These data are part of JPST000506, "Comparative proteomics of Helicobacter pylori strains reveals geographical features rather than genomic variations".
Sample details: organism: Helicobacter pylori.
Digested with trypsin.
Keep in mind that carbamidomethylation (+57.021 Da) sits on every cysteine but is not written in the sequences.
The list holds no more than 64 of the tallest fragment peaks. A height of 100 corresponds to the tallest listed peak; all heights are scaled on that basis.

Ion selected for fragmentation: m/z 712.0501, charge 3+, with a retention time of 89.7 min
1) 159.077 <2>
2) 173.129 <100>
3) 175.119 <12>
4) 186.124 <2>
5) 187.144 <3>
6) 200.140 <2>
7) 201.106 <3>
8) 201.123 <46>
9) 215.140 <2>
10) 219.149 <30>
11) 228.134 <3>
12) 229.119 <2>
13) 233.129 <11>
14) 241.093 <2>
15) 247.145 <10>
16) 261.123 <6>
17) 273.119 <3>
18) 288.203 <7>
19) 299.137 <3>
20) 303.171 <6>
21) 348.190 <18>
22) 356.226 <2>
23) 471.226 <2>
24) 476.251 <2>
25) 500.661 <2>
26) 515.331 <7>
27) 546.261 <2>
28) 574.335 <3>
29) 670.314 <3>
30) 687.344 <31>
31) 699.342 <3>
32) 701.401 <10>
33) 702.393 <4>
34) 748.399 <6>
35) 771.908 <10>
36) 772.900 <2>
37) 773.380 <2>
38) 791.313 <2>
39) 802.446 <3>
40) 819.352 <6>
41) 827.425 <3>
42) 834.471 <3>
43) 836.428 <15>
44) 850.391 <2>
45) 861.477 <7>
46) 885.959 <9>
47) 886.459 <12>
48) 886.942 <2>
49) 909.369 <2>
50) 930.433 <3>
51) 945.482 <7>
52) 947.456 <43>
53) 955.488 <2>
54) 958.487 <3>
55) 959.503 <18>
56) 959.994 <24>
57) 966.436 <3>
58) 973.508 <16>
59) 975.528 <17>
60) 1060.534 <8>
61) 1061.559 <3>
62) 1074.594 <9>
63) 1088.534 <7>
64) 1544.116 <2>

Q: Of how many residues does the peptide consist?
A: It has 19 residues.

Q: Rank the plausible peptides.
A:
  KNIAFSSINVIPYPNSQNK - 0.99

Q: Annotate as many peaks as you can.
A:
* 947.456 = y(8)
* 687.344 = y(6)
* 975.528 = b(9)
* 771.908 = y(14)-H2O 2+
* 1074.594 = b(10)
* 1060.534 = y(9)
* 861.477 = b(8)
* 748.399 = b(7)
* 930.433 = y(8)-NH3
* 958.487 = b(9)-NH3
* 574.335 = b(5)
* 299.137 = int. PNS
* 670.314 = y(6)-NH3
* 850.391 = y(7)
* 476.251 = y(4)
* 356.226 = b(3)

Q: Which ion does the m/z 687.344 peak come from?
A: m/z 687.344 is y(6): the last 6 residues (PNSQNK), charge 1+.

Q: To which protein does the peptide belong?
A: Peptidase (AA977_02435, A0A1A9HDN1, Helicobacter pylori), residues 271 to 289 (other genes whose proteins hold it: 33).

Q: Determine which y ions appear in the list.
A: y4, y6, y7, y8 and y9.

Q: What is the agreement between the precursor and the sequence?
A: The m/z calculates to 712.0479, so the error is +3.1 ppm.